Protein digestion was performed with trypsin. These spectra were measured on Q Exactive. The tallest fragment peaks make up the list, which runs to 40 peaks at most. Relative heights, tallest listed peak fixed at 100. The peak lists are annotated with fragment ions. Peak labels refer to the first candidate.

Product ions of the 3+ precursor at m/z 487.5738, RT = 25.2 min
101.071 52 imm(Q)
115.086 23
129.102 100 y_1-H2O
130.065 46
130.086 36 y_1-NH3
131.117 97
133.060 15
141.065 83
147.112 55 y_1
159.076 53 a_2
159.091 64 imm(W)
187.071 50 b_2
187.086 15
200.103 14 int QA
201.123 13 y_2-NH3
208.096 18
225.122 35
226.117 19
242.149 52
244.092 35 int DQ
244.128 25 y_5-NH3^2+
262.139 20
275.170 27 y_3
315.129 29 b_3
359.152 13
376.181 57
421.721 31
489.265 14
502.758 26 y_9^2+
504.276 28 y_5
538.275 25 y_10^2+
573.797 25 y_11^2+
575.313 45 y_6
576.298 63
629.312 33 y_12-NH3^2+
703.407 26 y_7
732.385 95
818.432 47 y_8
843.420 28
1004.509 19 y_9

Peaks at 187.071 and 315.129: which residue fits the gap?
The observed gap, 128.058, agrees with the residue mass of glutamine (Q), 128.059.

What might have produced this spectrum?
- ADQAAWDKATQGAK 99%

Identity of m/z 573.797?
The ion y_11^2+ gives the peak at m/z 573.797; it corresponds to the last 11 residues (AAWDKATQGAK), charge 2+.

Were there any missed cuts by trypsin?
Missed after K8; count 1.